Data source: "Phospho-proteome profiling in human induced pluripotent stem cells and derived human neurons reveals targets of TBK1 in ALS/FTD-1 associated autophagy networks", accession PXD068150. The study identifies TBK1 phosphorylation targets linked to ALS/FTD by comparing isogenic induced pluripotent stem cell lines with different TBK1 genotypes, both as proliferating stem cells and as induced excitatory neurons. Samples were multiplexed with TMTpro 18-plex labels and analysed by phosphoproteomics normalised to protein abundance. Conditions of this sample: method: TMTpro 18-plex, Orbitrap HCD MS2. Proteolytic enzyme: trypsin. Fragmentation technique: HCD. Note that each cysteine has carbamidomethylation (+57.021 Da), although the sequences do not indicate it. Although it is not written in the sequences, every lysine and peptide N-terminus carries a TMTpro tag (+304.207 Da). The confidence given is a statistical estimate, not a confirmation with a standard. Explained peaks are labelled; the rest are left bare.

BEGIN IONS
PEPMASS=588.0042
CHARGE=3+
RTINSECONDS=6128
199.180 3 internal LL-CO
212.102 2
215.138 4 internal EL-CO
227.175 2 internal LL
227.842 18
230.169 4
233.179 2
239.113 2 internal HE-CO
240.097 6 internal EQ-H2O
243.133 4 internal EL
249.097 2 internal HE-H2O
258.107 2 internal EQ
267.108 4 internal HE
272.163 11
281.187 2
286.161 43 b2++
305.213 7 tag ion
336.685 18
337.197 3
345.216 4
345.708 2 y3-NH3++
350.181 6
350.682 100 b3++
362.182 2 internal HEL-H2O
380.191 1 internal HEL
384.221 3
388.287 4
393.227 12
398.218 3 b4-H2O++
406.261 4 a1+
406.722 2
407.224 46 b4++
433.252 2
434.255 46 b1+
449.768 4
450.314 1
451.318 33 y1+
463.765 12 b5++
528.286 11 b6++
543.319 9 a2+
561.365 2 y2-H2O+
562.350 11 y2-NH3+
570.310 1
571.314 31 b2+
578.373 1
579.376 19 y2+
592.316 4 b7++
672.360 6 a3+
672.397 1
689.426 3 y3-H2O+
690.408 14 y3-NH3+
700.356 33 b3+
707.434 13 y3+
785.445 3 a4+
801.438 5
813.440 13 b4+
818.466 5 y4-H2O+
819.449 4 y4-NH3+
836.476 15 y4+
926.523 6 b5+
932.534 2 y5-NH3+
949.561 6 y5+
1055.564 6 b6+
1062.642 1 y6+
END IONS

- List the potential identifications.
  1. EHELLEQQK: 0.99

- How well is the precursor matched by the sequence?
  The mass error is -0.6 ppm, as the calculated m/z is 588.0045.